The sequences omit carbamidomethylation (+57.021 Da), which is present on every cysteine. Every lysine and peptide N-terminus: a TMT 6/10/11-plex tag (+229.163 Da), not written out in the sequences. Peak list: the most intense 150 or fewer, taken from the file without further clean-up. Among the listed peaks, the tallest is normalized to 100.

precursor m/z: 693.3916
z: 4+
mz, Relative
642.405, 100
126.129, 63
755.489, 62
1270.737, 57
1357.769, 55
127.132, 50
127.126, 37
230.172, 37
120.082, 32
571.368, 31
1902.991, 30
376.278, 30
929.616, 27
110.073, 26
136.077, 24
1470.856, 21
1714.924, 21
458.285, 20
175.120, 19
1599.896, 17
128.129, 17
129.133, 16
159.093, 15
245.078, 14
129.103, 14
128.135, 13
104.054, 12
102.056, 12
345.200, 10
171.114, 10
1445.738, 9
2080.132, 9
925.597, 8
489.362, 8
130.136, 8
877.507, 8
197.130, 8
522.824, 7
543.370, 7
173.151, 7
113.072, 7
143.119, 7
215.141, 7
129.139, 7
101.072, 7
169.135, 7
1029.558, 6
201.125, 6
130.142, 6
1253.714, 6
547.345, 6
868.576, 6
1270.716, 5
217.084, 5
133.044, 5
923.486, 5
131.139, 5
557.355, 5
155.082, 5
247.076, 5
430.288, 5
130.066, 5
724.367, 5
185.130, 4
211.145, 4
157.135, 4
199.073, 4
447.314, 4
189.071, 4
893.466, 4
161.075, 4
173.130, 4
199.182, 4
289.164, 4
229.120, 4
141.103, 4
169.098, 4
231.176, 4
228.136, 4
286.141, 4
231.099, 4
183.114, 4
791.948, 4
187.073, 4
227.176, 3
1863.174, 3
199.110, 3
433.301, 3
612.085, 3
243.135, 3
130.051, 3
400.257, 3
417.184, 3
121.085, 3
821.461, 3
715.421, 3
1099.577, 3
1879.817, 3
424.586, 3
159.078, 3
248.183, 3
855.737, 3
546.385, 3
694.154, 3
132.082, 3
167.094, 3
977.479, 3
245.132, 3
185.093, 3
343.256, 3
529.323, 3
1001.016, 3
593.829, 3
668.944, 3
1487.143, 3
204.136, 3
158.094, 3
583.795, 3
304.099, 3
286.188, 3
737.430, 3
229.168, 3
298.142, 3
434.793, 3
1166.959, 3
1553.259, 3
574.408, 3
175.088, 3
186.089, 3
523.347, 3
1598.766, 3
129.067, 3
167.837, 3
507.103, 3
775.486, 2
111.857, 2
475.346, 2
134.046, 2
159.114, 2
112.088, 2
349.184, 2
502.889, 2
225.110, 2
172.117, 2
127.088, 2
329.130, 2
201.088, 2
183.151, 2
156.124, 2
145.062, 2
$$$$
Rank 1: DIIAILGMDELSPEDKLAVNR
Certainty: 99%
Calculated monoisotopic mass: 2769.5352 Da | Precursor mass error: +0.8 ppm | Taxon: Cupriavidus necator | Observed mass: 2769.537 Da | Order not fixed by the main ion series: P13-E14, K16-V19
Fragment annotation: 175.12 -> y1 | 289.16 -> y2 | 929.62 -> y6 | 522.82 -> y7++ | 1270.74 -> y9 | 1357.77 -> y10 | 1470.86 -> y11 | 1599.90 -> y12 | 1714.92 -> y13 | 923.49 -> y14++ | 1902.99 -> y15 | 345.20 -> b1 | 458.29 -> b2 | 571.37 -> b3 | 642.41 -> b4 | 755.49 -> b5 | 868.58 -> b6 | 925.60 -> b7 | 158.09 -> y1-NH3 | 1253.71 -> y9-NH3 | 430.29 -> a2 | 543.37 -> a3 | 143.12 -> internal LG-CO | 157.14 -> internal IA-CO | 161.08 -> internal GM-CO | 171.11 -> internal LG | 173.13 -> internal LS-CO | 183.11 -> internal LS-H2O | 185.09 -> internal SP | 185.13 -> internal IA | 189.07 -> internal GM | 199.18 -> internal II-CO | 201.13 -> internal LS | 215.14 -> internal EL-CO | 217.08 -> internal DE-CO | 227.18 -> internal II | 243.14 -> internal EL | 245.08 -> internal DE | 247.08 -> internal MD | 304.10 -> internal GMD | 417.18 -> internal LGMD | 715.42 -> internal EDKL | 102.06 -> Imm-E | 104.05 -> Imm-M | 112.09 -> Imm-R-NH3 | 230.17 -> intact tag | 126.13 -> reporter | 127.13 -> reporter | 127.13 -> reporter | 128.13 -> reporter | 128.14 -> reporter | 129.13 -> reporter | 129.14 -> reporter | 130.14 -> reporter | 130.14 -> reporter | 131.14 -> reporter | 172.12 -> internal LG isotope | 231.18 -> intact tag isotope

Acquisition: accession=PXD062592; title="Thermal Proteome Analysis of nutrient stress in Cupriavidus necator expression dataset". The sample derives from Cupriavidus necator H16. Conditions of this sample: strain: H16; material: cells. Protein cleavage by trypsin. The mass spectrometer was Q Exactive. Processing: isotope clusters collapsed and converted to charge 1; other peaks left as measured.